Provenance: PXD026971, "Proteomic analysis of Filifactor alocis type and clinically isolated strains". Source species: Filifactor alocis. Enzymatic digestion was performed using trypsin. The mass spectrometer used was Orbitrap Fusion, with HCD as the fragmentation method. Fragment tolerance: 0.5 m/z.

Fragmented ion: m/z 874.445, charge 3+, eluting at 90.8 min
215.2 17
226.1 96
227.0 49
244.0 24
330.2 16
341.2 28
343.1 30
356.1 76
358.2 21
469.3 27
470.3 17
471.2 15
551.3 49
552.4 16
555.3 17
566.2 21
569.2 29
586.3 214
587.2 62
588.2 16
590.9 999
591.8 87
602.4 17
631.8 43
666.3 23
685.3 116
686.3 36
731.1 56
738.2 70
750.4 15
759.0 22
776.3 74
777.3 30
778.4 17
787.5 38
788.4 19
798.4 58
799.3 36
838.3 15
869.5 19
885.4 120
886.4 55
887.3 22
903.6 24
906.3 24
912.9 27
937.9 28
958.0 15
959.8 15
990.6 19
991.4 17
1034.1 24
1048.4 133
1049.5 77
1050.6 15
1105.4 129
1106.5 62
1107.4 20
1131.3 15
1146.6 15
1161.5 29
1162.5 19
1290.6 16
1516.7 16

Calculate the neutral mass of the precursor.
Taking the proton mass 1.00728 off the m/z and then multiplying by 3 gives 2620.313 Da.

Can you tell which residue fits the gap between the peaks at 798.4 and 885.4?
The spacing of 87.0 matches serine (S), whose residue mass is 87.0.

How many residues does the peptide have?
Residue count: 23.

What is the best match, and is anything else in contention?
VDDPKPPQLDPEELYSIVPMNPK - almost certain, 99%

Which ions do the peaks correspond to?
226.1 y2-18, 244.0 y2, 341.2 y3-17, 343.1 y6^2+, 358.2 y3, 569.2 y5-17, 586.3 y5, 587.2 y5 isotope, 666.3 b12^2+, 685.3 y6, 686.3 y6 isotope, 787.5 b14^2+, 798.4 y7, 799.3 y7 isotope, 885.4 y8, 886.4 y8 isotope, 912.9 b16^2+, 1034.1 y18^2+, 1048.4 y9, 1049.5 y9 isotope, 1105.4 b10, 1106.5 b10 isotope, 1161.5 y10, 1162.5 y10 isotope, 1290.6 y11, 1516.7 y13